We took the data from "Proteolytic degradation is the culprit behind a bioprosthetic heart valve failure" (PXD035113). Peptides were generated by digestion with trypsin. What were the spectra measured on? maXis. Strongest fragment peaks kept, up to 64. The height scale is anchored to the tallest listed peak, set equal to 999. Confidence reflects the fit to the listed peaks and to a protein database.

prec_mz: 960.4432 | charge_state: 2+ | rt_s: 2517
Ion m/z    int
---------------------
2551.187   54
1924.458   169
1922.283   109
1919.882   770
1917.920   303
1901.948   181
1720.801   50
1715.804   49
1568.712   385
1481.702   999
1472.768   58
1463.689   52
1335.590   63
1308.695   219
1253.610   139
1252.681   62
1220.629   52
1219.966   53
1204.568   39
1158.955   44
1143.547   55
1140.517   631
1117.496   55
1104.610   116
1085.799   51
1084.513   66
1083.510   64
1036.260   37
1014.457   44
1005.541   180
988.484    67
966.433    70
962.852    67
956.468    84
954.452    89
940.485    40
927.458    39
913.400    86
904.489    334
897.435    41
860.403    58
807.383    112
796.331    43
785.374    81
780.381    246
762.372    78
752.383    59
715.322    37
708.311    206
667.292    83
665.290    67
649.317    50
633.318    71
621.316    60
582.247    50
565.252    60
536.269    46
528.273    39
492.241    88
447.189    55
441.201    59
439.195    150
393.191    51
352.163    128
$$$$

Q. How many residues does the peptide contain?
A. Length: 17 residues.

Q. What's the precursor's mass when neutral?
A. Subtract 1.00728 from the m/z and multiply the result by 2: 1918.872 Da.

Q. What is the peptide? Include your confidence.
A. {"GFFSPMLGEFVSETESR": "high"}

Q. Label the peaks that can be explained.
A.
* 1481.70 = y13
* 1919.88 = precursor
* 1140.52 = y10
* 1568.71 = y14
* 780.38 = b7
* 708.31 = y6
* 439.20 = b4
* 1253.61 = y11
* 352.16 = b3
* 807.38 = y7
* 954.45 = y8
* 492.24 = y4
* 667.29 = b6
* 762.37 = b7-H2O
* 966.43 = b9
* 1084.51 = y9 isotope
* 1083.51 = y9
* 752.38 = a7
* 1463.69 = y13-H2O
* 1715.80 = y15

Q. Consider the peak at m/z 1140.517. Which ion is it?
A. m/z 1140.517 is assigned as y10, that is, the last 10 residues (GEFVSETESR), charge 1+.

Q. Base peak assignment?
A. m/z 1481.702 is due to y13, that is, the last 13 residues (PMLGEFVSETESR), charge 1+.

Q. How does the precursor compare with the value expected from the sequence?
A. The calculated m/z is 960.4458, so the error is -2.7 ppm.